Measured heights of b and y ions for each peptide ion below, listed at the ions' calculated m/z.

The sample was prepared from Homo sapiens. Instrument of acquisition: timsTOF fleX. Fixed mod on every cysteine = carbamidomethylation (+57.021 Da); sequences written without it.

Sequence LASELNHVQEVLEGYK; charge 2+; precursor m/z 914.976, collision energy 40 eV
'310.176' '0.72' y2
'514.287' '0.94' b5
'609.324' '1.00' y5
'765.389' '0.79' b7
'837.435' '0.74' y7
'864.457' '0.65' b8
'1064.562' '0.51' y9
'1201.621' '0.80' y10
'1315.664' '0.31' y11

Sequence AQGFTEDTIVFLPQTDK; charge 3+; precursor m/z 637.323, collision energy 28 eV
'474.263' '0.64' y8^2
'530.805' '1.00' y9^2
'588.299' '0.63' y5
'634.283' '0.48' b6
'701.383' '0.65' y6
'749.310' '0.40' b7
'848.451' '0.96' y7
'850.358' '0.56' b8
'947.520' '0.46' y8
'963.442' '0.80' b9
'1060.604' '0.22' y9
'1062.510' '0.75' b10
'1161.651' '0.07' y10
'1209.579' '0.77' b11
'1405.721' '0.19' y12

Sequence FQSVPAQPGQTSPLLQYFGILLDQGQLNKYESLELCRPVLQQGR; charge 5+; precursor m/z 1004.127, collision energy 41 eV
'276.134' '0.70' b2
'363.166' '0.83' b3
'462.235' '0.60' b4
'559.287' '0.54' b5
'601.342' '0.56' y5
'630.325' '1.00' b6
'758.383' '0.50' b7
'842.944' '0.67' y14^2
'924.475' '0.29' y15^2
'988.523' '1.00' y16^2
'1040.516' '0.58' b10
'1113.595' '0.82' y9
'1141.564' '0.97' b11
'1194.626' '0.55' y20^2
'1228.596' '0.56' b12
'1316.169' '0.92' y22^2

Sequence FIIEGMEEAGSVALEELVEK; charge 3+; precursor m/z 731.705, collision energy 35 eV
'261.160' '0.28' b2
'374.244' '0.24' b3
'375.224' '0.48' y3
'430.242' '0.21' y7^2
'465.761' '0.31' y8^2
'488.308' '0.28' y4
'503.286' '0.24' b4
'560.308' '0.27' b5
'617.350' '0.50' y5
'622.840' '0.47' y12^2
'691.348' '0.28' b6
'746.393' '0.56' y6
'751.883' '0.41' y14^2
'820.391' '0.16' b7
'845.914' '0.27' y16^2
'859.477' '0.55' y7
'910.435' '0.26' y17^2
'930.514' '1.00' y8
'949.434' '0.18' b8
'966.977' '0.15' y18^2
'1020.471' '0.26' b9
'1029.583' '0.22' y9
'1077.492' '0.08' b10
'1116.615' '0.38' y10
'1164.524' '0.20' b11
'1173.636' '0.35' y11
'1263.593' '0.15' b12
'1334.630' '0.10' b13

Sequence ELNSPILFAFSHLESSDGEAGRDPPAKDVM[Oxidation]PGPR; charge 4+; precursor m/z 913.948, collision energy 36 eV
'243.134' '0.61' b2
'444.209' '0.59' b4
'458.239' '1.00' y8^2
'493.758' '0.22' y9^2
'541.262' '0.36' b5
'590.811' '0.62' y11^2
'654.346' '0.42' b6
'767.430' '0.28' b7
'915.472' '0.58' y8
'1180.614' '0.08' y11
'1219.636' '0.20' b11
'1237.085' '0.67' b23^2

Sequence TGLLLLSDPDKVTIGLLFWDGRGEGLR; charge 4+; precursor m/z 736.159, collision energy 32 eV
'272.160' '0.43' b3
'385.245' '0.97' b4
'498.329' '0.48' b5
'596.797' '1.00' y10^2
'611.413' '0.49' b6
'626.861' '0.33' b12^2
'653.339' '0.60' y11^2
'698.445' '0.18' b7
'709.881' '0.61' y12^2
'738.391' '0.36' y13^2
'744.411' '0.29' y7
'794.933' '0.56' y14^2
'845.457' '0.75' y15^2
'859.438' '0.26' y8
'875.522' '0.38' b17^2
'894.991' '0.37' y16^2
'1016.552' '0.51' y18^2
'1025.551' '0.17' b10
'1153.646' '0.19' b11
'1335.734' '0.42' y24^2
'1353.762' '0.15' b13
'1523.868' '0.28' b15

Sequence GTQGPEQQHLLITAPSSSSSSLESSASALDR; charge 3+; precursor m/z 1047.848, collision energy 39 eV
'474.267' '0.23' y4
'632.336' '0.24' y6
'651.844' '0.40' b12^2
'719.368' '0.26' y7
'737.886' '0.38' b14^2
'806.400' '0.20' y8
'834.390' '0.26' y17^2
'869.908' '0.20' y18^2
'920.432' '0.36' y19^2
'935.443' '0.46' y9
'1003.993' '0.30' b20^2
'1047.509' '0.24' b21^2
'1048.527' '1.00' y10
'1090.058' '0.47' y22^2
'1104.051' '0.27' b22^2
'1135.559' '0.07' y11
'1168.572' '0.28' b23^2
'1189.596' '0.31' b11
'1222.591' '0.53' y12
'1222.617' '0.27' y24^2
'1302.680' '0.09' b12
'1396.655' '0.18' y14

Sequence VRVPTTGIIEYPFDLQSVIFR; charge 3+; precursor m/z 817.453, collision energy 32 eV
'322.187' '0.07' y2
'356.211' '0.25' b7^2
'412.753' '0.10' b8^2
'431.761' '0.16' y7^2
'435.271' '0.14' y3
'469.295' '0.23' b9^2
'533.816' '0.54' b10^2
'534.340' '0.15' y4
'553.346' '0.23' b5
'562.809' '0.13' y9^2
'611.335' '0.77' y10^2
'615.348' '1.00' b11^2
'621.372' '0.37' y5
'663.874' '0.18' b12^2
'692.867' '0.24' y11^2
'711.415' '0.25' b7
'737.409' '0.23' b13^2
'749.430' '0.27' y6
'757.388' '0.16' y12^2
'794.922' '0.28' b14^2
'813.930' '0.21' y13^2
'824.499' '0.59' b8
'851.464' '0.33' b15^2
'862.515' '0.10' y7
'915.493' '0.21' b16^2
'937.583' '0.31' b9
'959.009' '0.18' b17^2
'977.541' '0.20' y8
'1000.030' '0.10' y17^2
'1008.544' '0.14' b18^2
'1065.086' '0.11' b19^2
'1066.625' '0.16' b10
'1124.610' '0.20' y9
'1138.620' '0.19' b20^2
'1221.663' '0.32' y10
'1229.689' '0.18' b11
'1384.726' '0.10' y11
'1513.769' '0.08' y12

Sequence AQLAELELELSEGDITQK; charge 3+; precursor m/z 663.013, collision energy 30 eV
'200.103' '0.34' b2
'275.171' '0.22' y2
'313.187' '0.35' b3
'376.219' '0.48' y3
'384.224' '0.15' b4
'489.303' '0.63' y4
'495.759' '0.39' y9^2
'513.267' '0.53' b5
'604.330' '0.37' y5
'616.822' '0.48' y11^2
'626.351' '0.36' b6
'661.352' '0.59' y6
'737.885' '0.44' y13^2
'755.393' '0.42' b7
'790.394' '0.23' y7
'868.477' '0.39' b8
'877.426' '1.00' y8
'990.510' '0.12' y9
'997.520' '0.26' b9
'1110.604' '0.18' b10
'1119.553' '0.38' y10
'1361.679' '0.19' y12

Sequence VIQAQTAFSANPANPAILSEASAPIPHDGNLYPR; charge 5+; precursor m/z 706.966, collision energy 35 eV
'412.255' '0.20' b4
'435.235' '0.29' y3
'486.238' '1.00' y8^2
'534.765' '0.88' y9^2
'540.314' '0.38' b5
'639.833' '0.91' y11^2
'641.362' '0.24' b6
'662.362' '0.41' y5
'712.399' '0.44' b7
'718.868' '0.58' y13^2
'719.383' '0.28' y6
'754.386' '0.46' y14^2
'818.908' '0.38' y15^2
'834.410' '0.33' y7
'859.467' '0.28' b8
'862.424' '0.72' y16^2
'918.966' '0.58' y17^2
'946.499' '0.14' b9
'971.469' '0.43' y8
'975.508' '0.32' y18^2
'1017.536' '0.21' b10
'1059.553' '0.31' y20^2
'1068.522' '0.38' y9
'1116.574' '0.47' y21^2
'1131.579' '0.35' b11
'1278.659' '0.39' y11

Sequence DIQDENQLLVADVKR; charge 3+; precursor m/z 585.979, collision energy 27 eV
'357.177' '0.56' b3
'400.753' '0.54' y7^2
'402.282' '0.33' y3
'517.309' '0.36' y4
'578.346' '0.55' y10^2
'588.346' '0.60' y5
'642.867' '0.74' y11^2
'687.415' '0.30' y6
'700.381' '1.00' y12^2
'764.410' '0.53' y13^2
'800.499' '0.52' y7
'913.583' '0.35' y8
'956.432' '0.19' b8
'1041.641' '0.37' y9

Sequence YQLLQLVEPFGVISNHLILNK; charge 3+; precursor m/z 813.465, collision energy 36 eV
'292.129' '0.60' b2
'374.240' '0.30' y3
'405.213' '0.93' b3
'487.324' '0.44' y4
'518.297' '0.84' b4
'526.317' '0.45' y9^2
'600.408' '0.17' y5
'604.362' '0.53' y11^2
'646.356' '0.93' b5
'677.896' '0.43' y12^2
'726.422' '0.60' y13^2
'737.467' '0.06' y6
'759.440' '0.46' b6
'790.943' '0.79' y14^2
'840.478' '0.48' y15^2
'851.510' '0.39' y7
'858.508' '0.36' b7
'897.020' '1.00' y16^2
'938.542' '0.32' y8
'961.049' '0.72' y17^2
'987.551' '0.22' b8
'1017.591' '0.77' y18^2
'1051.626' '0.31' y9
'1074.133' '0.71' y19^2
'1089.620' '0.51' b19^2
'1138.162' '0.29' y20^2
'1288.694' '0.33' b11
'1354.784' '0.28' y12
'1451.837' '0.06' y13

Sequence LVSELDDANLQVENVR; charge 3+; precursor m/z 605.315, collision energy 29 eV
'259.140' '0.71' y4^2
'274.187' '0.25' y2
'372.704' '0.33' y6^2
'388.230' '0.28' y3
'429.234' '0.23' b4
'517.273' '0.67' y4
'542.318' '0.31' b5
'616.341' '0.64' y5
'657.345' '0.28' b6
'693.355' '0.35' y12^2
'744.400' '1.00' y6
'757.876' '0.96' y13^2
'772.372' '0.47' b7
'801.392' '0.61' y14^2
'843.409' '0.42' b8
'857.484' '0.71' y7
'957.452' '0.27' b9
'971.527' '0.42' y8
'1042.564' '0.30' y9
'1070.536' '0.24' b10
'1157.591' '0.21' y10
'1198.595' '0.11' b11
'1272.618' '0.24' y11